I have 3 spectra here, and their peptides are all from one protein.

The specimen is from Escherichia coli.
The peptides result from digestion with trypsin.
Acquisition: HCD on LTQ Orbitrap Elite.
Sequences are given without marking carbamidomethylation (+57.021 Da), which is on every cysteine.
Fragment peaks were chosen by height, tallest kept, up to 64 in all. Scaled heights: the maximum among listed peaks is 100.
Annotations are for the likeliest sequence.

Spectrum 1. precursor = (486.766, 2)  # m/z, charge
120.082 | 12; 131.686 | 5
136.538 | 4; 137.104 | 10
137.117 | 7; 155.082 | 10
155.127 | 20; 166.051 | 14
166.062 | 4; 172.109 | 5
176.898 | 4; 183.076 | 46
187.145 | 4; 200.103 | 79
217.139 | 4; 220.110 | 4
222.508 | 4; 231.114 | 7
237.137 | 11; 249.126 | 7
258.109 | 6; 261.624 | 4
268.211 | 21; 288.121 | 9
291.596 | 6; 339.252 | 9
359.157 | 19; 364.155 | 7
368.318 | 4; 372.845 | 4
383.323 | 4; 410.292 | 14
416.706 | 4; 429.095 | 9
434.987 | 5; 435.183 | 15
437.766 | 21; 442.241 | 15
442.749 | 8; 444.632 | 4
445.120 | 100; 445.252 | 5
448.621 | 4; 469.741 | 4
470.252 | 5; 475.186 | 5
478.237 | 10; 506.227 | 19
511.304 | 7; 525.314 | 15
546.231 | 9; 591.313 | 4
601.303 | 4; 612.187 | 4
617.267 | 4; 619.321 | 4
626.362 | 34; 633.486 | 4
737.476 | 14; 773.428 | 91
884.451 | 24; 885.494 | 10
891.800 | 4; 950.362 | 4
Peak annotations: [(120.082, "Imm-F"), (137.117, "y1-H2O"), (155.127, "y1"), (172.109, "a2"), (183.076, "b2-NH3"), (200.103, "b2"), (231.114, "internal-FT-H2O"), (249.126, "internal-FT"), (258.109, "internal-DAA"), (268.211, "y2"), (288.121, "internal-TDA"), (339.252, "y3"), (359.157, "internal-TDAA"), (410.292, "y4"), (442.241, "y8-H2O++"), (525.314, "y5"), (617.267, "b6-NH3"), (626.362, "y6"), (773.428, "y7"), (884.451, "y8-NH3")]
Ranked matches:
1. AQFTDAAIK(+8.01) (0.99)

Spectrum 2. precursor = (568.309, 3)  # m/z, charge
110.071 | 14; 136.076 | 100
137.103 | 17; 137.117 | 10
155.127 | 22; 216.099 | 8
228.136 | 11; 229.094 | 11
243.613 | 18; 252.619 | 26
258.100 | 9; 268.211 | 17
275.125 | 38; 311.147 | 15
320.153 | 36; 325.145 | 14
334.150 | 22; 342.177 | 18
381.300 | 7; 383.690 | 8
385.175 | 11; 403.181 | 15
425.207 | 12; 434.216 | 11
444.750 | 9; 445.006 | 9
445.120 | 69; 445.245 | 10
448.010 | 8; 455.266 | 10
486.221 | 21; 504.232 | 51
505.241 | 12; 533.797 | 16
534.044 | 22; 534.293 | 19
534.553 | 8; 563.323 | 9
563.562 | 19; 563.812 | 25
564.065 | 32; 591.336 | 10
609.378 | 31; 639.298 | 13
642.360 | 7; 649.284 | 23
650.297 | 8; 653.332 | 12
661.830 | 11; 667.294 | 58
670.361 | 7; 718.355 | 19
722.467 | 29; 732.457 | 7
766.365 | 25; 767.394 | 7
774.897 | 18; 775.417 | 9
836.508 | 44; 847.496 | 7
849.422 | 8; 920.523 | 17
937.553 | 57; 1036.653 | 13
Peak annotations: [(110.071, "Imm-H"), (136.076, "Imm-Y"), (137.117, "y1-H2O"), (155.127, "y1"), (216.099, "internal-TN"), (228.136, "internal-NL"), (229.094, "internal-NN"), (243.613, "b4-H2O++"), (252.619, "b4++"), (268.211, "y2"), (275.125, "b2"), (325.145, "b5-H2O++"), (334.150, "b5++"), (342.177, "internal-NLN"), (381.300, "y3"), (383.690, "b6++"), (385.175, "b3-H2O"), (403.181, "b3"), (425.207, "b7-H2O++"), (434.216, "b7++"), (486.221, "b4-H2O"), (504.232, "b4"), (591.336, "y10-H2O++"), (609.378, "y5"), (639.298, "a5"), (642.360, "y11-NH3++"), (649.284, "b5-H2O"), (667.294, "b5"), (718.355, "b12++"), (722.467, "y6"), (766.365, "b6"), (774.897, "b13++"), (836.508, "y7"), (920.523, "y8-NH3"), (937.553, "y8")]
Ranked matches:
1. HHQTYVTNLNNLIK(+8.01) (0.99)

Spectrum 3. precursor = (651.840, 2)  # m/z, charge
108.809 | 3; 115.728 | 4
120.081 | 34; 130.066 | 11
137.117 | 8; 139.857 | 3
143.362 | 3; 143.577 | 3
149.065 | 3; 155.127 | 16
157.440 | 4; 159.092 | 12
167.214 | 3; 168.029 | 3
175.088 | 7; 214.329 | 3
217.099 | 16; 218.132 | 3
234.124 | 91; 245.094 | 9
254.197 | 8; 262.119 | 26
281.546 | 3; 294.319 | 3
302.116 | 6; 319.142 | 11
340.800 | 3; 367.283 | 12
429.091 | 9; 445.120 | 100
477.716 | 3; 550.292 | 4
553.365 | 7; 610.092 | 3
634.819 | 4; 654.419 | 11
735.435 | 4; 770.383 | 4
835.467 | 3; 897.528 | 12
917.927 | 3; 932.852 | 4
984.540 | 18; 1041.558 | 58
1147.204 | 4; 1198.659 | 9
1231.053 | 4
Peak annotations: [(120.081, "Imm-F"), (137.117, "y1-H2O"), (155.127, "y1"), (159.092, "Imm-W"), (234.124, "a2"), (245.094, "b2-NH3"), (254.197, "y2"), (262.119, "b2"), (302.116, "b3-NH3"), (319.142, "b3"), (367.283, "y3"), (553.365, "y4"), (654.419, "y5"), (984.540, "y8"), (1041.558, "y9")]
Ranked matches:
1. NFGSGWTWLVK(+8.01) (0.99)

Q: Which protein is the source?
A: Superoxide dismutase [Fe] (sodB, P0AGD5).

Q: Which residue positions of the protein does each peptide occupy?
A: HHQTYVTNLNNLIK (31-44), AQFTDAAIK (109-117), NFGSGWTWLVK (118-128).

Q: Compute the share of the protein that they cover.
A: The protein has 193 residues and they cover 34 of them (18%).